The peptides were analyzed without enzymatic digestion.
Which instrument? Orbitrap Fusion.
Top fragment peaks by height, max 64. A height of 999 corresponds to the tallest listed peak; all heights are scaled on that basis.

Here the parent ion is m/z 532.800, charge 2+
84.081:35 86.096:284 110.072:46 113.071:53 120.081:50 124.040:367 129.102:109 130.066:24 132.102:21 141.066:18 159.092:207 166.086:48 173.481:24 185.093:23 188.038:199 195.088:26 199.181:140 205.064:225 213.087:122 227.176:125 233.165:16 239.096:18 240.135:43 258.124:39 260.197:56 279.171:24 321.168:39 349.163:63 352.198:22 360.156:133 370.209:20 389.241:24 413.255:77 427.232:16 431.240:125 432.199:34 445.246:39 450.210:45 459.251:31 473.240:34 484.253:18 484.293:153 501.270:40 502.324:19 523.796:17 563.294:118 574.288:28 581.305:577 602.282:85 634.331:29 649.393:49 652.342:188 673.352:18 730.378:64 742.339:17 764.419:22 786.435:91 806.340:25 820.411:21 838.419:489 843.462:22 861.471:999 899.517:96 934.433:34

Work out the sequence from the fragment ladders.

Since the precursor at m/z 532.800 has charge 2+, its neutral mass is 1063.585 Da.

Reading the y ions from the C-terminus, with water plus a proton (19.018) as the start:
y1 132.102: +113.084 = L/I
y3 370.209: +238.107 = a mass that would fit H + T
y4 427.232: +57.023 = G
y5 484.253: +57.021 = G
y6 581.305: +97.052 = P
y7 652.342: +71.037 = A
y8 838.419: +186.077 = W
Gap from the last y ion to MH+: 226.17 = a gap consistent with L/I + L/I

The b series goes from the N-terminus, and its starting value is a proton (1.007):
b2 227.176: +226.169 = a gap consistent with L/I + L/I
b3 413.255: +186.079 = W
b4 484.293: +71.038 = A

Result: [gap 226.169]WAPGG[gap 238.107]L, incomplete where a mass is shown. Read L as L or I.

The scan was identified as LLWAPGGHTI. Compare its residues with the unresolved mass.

226.169 Da is LL, whose residues add up to 226.168.
238.107 Da is HT, whose residues add up to 238.107.
Calculated mass 1063.581 Da; observed 1063.585 Da.

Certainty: 99%
Assignments:
132.102: y1
370.209: y3
427.232: y4
484.253: y5
581.305: y6
652.342: y7
838.419: y8
227.176: b2
413.255: b3
484.293: b4
352.198: y3-H2O
563.294: y6-H2O
634.331: y7-H2O
820.411: y8-H2O
199.181: a2
523.796: precursor-H2O^2
195.088: internal GH
258.124: internal WA
349.163: internal PGGH
450.210: internal PGGHT
86.096: imm(L/I)
110.072: imm(H)
159.092: imm(W)
Likely interfering peptide: GM(ox)PDFLEKL [z=2] - b2 205.064, y2 260.197, y3 389.241, y4 502.324, y5 649.393, y6 764.419, b7 806.340, y7 861.471, b8 934.433